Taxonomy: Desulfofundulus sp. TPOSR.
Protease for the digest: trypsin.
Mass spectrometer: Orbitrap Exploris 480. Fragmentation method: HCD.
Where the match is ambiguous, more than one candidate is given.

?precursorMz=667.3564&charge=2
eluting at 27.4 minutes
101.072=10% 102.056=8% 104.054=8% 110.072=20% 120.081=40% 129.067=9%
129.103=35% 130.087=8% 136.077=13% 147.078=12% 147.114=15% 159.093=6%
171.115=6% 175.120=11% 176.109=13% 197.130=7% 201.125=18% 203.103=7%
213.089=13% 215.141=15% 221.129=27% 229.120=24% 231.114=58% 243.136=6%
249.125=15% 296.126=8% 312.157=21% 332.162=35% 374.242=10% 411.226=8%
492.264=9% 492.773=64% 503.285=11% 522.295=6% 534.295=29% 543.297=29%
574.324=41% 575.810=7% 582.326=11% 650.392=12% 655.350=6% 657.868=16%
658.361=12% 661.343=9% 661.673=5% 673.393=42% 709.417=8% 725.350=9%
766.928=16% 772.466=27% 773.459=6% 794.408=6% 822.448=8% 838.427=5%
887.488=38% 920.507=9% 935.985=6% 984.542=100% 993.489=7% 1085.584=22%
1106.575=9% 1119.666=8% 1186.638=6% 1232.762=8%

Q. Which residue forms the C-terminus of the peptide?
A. Lysine, K.

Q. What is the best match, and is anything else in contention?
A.
  FTTPDVVAENIK, 99%

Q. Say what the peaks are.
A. 984.542 = y9; 492.773 = y9²⁺; 231.114 = b2-H2O; 673.393 = y6; 574.324 = y5; 120.081 = immonium F; 887.488 = y8; 332.162 = b3-H2O; 129.103 = y1-H2O; 543.297 = y10²⁺; 534.295 = y10-H2O²⁺; 221.129 = a2; 772.466 = y7; 1085.584 = y10; 312.157 = internal-PDV; 249.125 = b2; 147.114 = y1; 213.089 = internal-PD; 503.285 = y4; 374.242 = y3; 130.087 = y1-NH3; 102.056 = immonium E; 411.226 = internal-PDVV; 203.103 = internal-TT; 171.115 = internal-VA; 1186.638 = y11

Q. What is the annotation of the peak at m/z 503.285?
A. The annotation at m/z 503.285 is y4, which stands for the last 4 residues (ENIK), charge 1+.

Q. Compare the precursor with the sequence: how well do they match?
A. The calculated m/z equals 667.3535; accordingly, the error equals +4.3 ppm.

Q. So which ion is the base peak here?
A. At m/z 984.542: y9, corresponding to the last 9 residues (PDVVAENIK), charge 1+.